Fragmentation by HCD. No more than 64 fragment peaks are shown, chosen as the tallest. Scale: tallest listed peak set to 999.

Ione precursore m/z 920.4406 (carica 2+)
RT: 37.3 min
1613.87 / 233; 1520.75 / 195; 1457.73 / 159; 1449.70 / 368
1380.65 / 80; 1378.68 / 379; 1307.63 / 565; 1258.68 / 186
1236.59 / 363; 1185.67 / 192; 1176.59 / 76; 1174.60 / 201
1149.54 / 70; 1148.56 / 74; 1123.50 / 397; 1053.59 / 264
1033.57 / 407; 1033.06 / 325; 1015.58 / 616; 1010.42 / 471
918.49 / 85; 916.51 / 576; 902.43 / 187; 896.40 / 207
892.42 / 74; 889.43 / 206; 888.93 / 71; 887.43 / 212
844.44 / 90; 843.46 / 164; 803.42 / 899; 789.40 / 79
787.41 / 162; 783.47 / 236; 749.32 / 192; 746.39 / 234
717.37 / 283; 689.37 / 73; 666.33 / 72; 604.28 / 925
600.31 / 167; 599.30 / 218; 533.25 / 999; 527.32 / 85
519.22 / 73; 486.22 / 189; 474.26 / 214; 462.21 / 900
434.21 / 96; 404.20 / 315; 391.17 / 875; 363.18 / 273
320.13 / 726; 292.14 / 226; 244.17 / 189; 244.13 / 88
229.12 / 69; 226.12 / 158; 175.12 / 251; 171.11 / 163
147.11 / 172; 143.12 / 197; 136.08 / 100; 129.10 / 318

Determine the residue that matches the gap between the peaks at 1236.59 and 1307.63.
Here the gap is 71.04, a match for alanine (A) with its residue mass of 71.04.

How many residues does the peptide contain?
17 residues long.

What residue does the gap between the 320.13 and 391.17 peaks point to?
The gap is 71.04, which matches alanine (A), residue mass 71.04.

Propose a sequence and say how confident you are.
(pyro)-QAHAAAALINFTEDC(cam)PK
Reliability: 0.99

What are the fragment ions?
129.10 is y1-18; 147.11 is y1; 244.17 is y2; 292.14 is a3; 320.13 is b3; 363.18 is a4; 391.17 is b4; 404.20 is y3; 434.21 is a5; 462.21 is b5; 519.22 is y4; 533.25 is b6; 604.28 is b7; 689.37 is a8; 717.37 is b8; 749.32 is y6; 1010.42 is y8; 1123.50 is y9; 1174.60 is b12-18; 1236.59 is y10; 1307.63 is y11; 1378.68 is y12; 1449.70 is y13; 1520.75 is y14

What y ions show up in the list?
y1, y2, y3, y4, y6, y8, y9, y10, y11, y12, y13 and y14.

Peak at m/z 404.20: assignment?
The ion at m/z 404.20 is y3, corresponding to the last 3 residues (CPK), charge 1+.

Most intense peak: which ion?
The signal at m/z 533.25 is annotated b6: the first 6 residues (QAHAAA), charge 1+.